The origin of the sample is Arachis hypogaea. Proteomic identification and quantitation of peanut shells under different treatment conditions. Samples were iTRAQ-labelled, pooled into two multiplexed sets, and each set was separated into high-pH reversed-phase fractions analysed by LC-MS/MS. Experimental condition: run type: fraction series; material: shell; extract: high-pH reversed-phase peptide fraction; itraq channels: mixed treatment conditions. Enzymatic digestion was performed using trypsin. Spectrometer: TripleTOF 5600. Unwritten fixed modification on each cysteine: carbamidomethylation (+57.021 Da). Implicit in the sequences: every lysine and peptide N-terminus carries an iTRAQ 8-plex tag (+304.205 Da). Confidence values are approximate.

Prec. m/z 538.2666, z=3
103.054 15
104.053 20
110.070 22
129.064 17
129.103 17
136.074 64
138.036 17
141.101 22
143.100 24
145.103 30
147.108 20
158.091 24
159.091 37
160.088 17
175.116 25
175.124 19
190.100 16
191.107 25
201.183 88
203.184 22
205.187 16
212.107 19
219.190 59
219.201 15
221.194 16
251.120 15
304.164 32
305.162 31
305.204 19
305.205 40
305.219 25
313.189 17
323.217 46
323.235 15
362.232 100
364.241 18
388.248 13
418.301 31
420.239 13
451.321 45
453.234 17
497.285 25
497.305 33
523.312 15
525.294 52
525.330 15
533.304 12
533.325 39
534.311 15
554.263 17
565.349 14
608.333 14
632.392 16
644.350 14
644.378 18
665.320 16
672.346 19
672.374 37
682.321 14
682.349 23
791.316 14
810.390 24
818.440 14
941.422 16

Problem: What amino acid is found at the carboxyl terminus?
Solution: Arginine, symbol R.

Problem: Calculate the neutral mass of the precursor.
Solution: Neutral mass = 3 × (m/z − 1.00728) = 1611.778 Da.

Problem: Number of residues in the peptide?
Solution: 10 residues in total.

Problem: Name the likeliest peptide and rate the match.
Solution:
* GYFMQQTMFR (confidence 99%)

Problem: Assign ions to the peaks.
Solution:
- 104.05: Imm-M
- 136.07: Imm-Y
- 158.09: y(1)-NH3
- 175.12: y(1)
- 305.16: y(2)-NH3
- 362.23: b(1)
- 453.23: y(3)
- 497.31: a(2)
- 525.29: b(2)
- 554.26: y(4)
- 644.38: a(3)
- 665.32: y(5)-NH3
- 672.37: b(3)
- 682.32: y(5)
- 810.39: y(6)
- 941.42: y(7)

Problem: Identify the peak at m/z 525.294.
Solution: The ion at m/z 525.294 is b(2), corresponding to the first 2 residues (GY), charge 1+.

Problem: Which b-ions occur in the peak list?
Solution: b1, b2 and b3.

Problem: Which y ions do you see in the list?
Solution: y1, y3, y4, y5, y6 and y7.